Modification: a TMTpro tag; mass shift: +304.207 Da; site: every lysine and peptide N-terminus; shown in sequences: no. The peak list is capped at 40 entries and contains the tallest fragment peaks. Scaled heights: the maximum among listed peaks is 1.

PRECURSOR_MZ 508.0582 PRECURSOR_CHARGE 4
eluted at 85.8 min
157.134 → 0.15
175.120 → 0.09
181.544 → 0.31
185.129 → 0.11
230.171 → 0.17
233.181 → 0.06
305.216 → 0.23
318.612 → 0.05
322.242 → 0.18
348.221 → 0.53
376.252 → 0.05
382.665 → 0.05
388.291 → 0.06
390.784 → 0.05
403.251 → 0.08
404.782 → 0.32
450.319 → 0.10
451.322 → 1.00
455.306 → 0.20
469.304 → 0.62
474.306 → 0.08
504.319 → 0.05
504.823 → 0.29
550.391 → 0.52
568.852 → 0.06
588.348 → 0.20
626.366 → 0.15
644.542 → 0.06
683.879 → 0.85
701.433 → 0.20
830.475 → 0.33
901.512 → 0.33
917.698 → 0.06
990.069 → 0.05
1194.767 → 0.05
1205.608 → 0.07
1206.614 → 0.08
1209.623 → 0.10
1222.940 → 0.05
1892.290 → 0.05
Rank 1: AKEAQDDLVK [very high]
Modified residues: only the fixed ones
Elemental formula: C71[13C]21H156N16[15N]6O27
Mass error: +0.0 ppm
Intensity explained: 51%
Cleavages seen: 9 of 9
Species: Mus musculus
Order taken from the database: none
Annotated peaks:
157.134 → 0.15 n/a
175.120 → 0.09 n/a
181.544 → 0.31 n/a
185.129 → 0.11 n/a
230.171 → 0.17 n/a
233.181 → 0.06 n/a
305.216 → 0.23 tag ion
318.612 → 0.05 n/a
322.242 → 0.18 n/a
348.221 → 0.53 n/a
376.252 → 0.05 b(1)
382.665 → 0.05 n/a
388.291 → 0.06 n/a
390.784 → 0.05 n/a
403.251 → 0.08 n/a
404.782 → 0.32 b(2)++
450.319 → 0.10 n/a
451.322 → 1.00 y(1)
455.306 → 0.20 n/a
469.304 → 0.62 b(3)++
474.306 → 0.08 n/a
504.319 → 0.05 n/a
504.823 → 0.29 b(4)++
550.391 → 0.52 y(2)
568.852 → 0.06 b(5)++
588.348 → 0.20 n/a
626.366 → 0.15 b(6)++
644.542 → 0.06 n/a
683.879 → 0.85 b(7)++
701.433 → 0.20 n/a
830.475 → 0.33 n/a
901.512 → 0.33 n/a
917.698 → 0.06 n/a
990.069 → 0.05 n/a
1194.767 → 0.05 n/a
1205.608 → 0.07 n/a
1206.614 → 0.08 n/a
1209.623 → 0.10 n/a
1222.940 → 0.05 n/a
1892.290 → 0.05 n/a

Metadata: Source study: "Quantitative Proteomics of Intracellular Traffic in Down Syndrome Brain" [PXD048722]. Sample from Mus musculus. Cortex synaptic (Triton-insoluble) fraction; urea/thiourea extraction, barocycler trypsin digestion, TMTpro 16plex labelling, high-pH reversed-phase fractionation with concatenation; nanoLC C18 on Orbitrap Eclipse with FAIMS (CV -45/-60/-75), HCD MS2. Conditions of this sample: strain: Ts65Dn x B6C3F1 offspring; material: cerebral cortex synaptic fraction; extract: Triton-insoluble synaptic fraction. Peptides were generated by digestion with trypsin.